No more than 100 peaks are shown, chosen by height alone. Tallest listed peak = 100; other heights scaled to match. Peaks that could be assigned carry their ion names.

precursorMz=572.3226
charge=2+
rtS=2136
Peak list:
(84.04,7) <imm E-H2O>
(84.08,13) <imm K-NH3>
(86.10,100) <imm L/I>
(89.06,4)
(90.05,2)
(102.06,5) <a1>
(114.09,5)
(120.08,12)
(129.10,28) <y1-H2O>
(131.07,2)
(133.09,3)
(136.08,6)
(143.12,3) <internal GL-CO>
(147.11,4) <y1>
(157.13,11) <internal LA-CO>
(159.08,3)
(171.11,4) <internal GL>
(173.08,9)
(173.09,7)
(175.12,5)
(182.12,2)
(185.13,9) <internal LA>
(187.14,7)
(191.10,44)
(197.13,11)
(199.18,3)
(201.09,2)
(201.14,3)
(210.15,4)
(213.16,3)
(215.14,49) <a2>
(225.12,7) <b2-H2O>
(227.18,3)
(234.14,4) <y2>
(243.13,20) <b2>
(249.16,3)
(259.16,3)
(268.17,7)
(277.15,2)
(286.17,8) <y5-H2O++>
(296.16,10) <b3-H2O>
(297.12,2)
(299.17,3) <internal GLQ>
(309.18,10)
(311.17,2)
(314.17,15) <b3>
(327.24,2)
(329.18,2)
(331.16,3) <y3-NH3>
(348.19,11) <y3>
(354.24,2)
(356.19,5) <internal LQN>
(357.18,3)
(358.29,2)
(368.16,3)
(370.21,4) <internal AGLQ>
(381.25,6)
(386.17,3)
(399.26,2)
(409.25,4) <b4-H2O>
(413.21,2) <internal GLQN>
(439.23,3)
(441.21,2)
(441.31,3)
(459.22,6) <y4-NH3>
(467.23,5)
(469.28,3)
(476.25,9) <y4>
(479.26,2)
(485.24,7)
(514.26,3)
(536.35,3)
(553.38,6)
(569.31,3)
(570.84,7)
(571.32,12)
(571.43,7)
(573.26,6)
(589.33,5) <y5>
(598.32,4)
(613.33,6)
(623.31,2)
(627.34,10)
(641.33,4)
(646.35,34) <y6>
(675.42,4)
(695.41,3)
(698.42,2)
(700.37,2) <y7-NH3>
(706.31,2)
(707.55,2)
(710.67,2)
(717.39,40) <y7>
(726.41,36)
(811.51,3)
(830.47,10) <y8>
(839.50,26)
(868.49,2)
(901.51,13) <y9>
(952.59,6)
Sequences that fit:
* ELALAGLQNSK (prob. 99%)
Modifications: none | Precursor error: +1.0 ppm | Share of listed intensity explained: 54% | Order not shown by the fragments: E1-L2
Likely co-fragmented peptide: IKEAGGAVILTA [z=2] - y1 = 90.05, y2 = 191.10, b7 = 627.34, b8 = 726.41, b9 = 839.50, b10 = 952.59

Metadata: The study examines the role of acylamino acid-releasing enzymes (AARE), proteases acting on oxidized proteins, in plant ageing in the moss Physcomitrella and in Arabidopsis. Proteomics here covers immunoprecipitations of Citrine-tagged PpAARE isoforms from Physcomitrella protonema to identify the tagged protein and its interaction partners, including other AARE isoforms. Conditions of this sample: organism: Physcomitrella patens. Protease for the digest: trypsin. The instrument in this experiment was Q Exactive.